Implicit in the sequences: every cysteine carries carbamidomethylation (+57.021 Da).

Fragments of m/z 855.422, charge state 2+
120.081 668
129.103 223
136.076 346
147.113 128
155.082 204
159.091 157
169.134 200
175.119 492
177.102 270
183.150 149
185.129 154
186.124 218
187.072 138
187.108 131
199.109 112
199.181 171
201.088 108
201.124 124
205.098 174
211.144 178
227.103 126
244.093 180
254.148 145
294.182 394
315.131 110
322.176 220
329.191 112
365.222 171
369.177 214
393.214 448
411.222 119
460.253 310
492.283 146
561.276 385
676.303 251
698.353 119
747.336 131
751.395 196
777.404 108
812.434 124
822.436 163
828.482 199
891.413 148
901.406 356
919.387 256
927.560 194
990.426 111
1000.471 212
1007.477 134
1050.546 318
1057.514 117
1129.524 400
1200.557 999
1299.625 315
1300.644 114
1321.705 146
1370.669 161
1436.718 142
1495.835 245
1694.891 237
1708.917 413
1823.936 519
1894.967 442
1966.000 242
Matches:
* EPLAVAEVYYDLGDR (0.99)
PTMs: none
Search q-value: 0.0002
From protein: NAD-specific glutamate dehydrogenase (gdhB2, A0ABY3Z564)
Protein's organism: Streptomyces rimosus
Observed mass: 1708.829 Da
Peak annotations: y10 at 1200.557; y1 at 175.119; b4-H2O at 393.214; y9 at 1129.524; y7 at 901.406; imm(Y) at 136.076; y11 at 1299.625; y4 at 460.253; b3-H2O at 322.176; y8 at 1000.471; y12 at 1370.669; b5-H2O at 492.283; b2 at 227.103; b4 at 411.222; a2 at 199.109

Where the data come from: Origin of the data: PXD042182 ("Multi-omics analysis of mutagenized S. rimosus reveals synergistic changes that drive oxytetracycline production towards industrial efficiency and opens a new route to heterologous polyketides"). Organism(s): Streptomyces rimosus subsp. rimosus. Experimental condition: material: cells. Digestion was done with trypsin. Spectra were acquired on Q Exactive HF. Note that fragments of known charge are reported as if singly charged.